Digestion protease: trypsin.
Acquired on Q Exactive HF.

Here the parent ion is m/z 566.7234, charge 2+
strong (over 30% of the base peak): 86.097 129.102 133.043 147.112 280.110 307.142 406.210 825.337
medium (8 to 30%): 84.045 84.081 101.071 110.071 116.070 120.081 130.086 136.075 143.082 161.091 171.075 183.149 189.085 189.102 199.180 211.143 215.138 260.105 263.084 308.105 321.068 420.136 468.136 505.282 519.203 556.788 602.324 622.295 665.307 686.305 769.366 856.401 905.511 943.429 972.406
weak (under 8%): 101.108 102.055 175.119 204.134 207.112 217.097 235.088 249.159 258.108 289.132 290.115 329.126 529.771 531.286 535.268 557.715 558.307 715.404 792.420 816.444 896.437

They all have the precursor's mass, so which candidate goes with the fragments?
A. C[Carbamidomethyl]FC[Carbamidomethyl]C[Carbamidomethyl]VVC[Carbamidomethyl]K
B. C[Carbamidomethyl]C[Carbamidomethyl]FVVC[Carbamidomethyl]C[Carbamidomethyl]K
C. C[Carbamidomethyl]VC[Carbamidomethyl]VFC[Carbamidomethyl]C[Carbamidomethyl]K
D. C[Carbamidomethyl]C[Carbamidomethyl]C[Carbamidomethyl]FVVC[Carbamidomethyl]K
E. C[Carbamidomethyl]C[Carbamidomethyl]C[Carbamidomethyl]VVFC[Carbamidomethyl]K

A fits best.

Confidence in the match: 99%
Labelled peaks: immonium K-NH3 at 84.08, immonium K at 101.11, immonium F at 120.08, y1-H2O at 129.10, y1-NH3 at 130.09, a1 at 133.04, y1 at 147.11, C[Carbamidomethyl]V internal at 260.11, a2 at 280.11, y2-H2O at 289.13, y2-NH3 at 290.12, y2 at 307.14, b2 at 308.11, C[Carbamidomethyl]C[Carbamidomethyl] internal at 321.07, y3 at 406.21, C[Carbamidomethyl]C[Carbamidomethyl]V internal at 420.14, b3 at 468.14, y4 at 505.28, C[Carbamidomethyl]C[Carbamidomethyl]VV internal at 519.20, p-H2O²⁺ at 557.72, y5 at 665.31, y6 at 825.34, y7 at 972.41